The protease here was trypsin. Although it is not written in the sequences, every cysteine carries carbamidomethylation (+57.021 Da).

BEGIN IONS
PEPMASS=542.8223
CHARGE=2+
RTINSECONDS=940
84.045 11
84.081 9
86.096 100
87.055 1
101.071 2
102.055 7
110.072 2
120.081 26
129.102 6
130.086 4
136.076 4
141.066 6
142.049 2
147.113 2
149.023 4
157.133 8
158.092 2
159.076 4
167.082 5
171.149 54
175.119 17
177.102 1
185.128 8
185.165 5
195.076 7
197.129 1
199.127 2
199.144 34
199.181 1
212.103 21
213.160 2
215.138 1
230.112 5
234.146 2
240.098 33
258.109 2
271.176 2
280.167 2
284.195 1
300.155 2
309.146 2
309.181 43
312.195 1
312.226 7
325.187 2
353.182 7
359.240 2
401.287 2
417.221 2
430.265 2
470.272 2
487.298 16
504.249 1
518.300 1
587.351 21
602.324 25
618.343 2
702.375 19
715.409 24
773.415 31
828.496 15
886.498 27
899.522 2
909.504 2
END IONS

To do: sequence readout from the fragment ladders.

Given a precursor m/z of 542.8223 and a charge of 2+, the neutral mass equals 1083.630 Da.

y ions in order from the C-terminus, measured from water plus a proton (19.018):
y1 175.119: +156.101 = R
y3 401.287: +226.168 = a gap consistent with L/I + L/I
y(n) 587.351: +186.064 = a gap that may be W, or A + D, or E + G (this step gives no order)
y(n) 702.375: +115.024 = a gap consistent with D
y(n) 773.415: +71.040 = A
y(n) 886.498: +113.083 = L/I
Mass difference, last y ion to MH+: 198.14 = a gap consistent with V + V

The b ions, taken from the N-terminus, build up from a proton (1.007):
b2 199.144: +198.137 = a gap consistent with V + V
b3 312.226: +113.082 = L/I

The steps fix <198.137>LA<115.024><186.064><226.168>R, where a mass stands for residues that they leave open. L = Leu or Ile.

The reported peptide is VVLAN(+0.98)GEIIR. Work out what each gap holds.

Gap 198.137 -> VV (198.137)
Gap 115.024 -> N(+0.98) (115.027)
Gap 186.064 -> GE (186.064)
Gap 226.168 -> II (226.168)
Its calculated mass is 1083.629 Da, and the precursor gives 1083.630.

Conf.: 0.99
Identified fragments:
imm L/I	86.096
a_2	171.149
b_2	199.144
y_7	773.415
y_8	886.498
y_5	587.351
y_6	702.375
y_1	175.119
imm E-H2O	84.045
internal LA	185.128
internal LA-CO	157.133
b_3	312.226
imm E	102.055
internal VL-CO	185.165
internal VL	213.160
y_3	401.287
y_2-NH3	271.176
internal LAN(+0.98)	300.155
y_1-NH3	158.092
internal VLA	284.195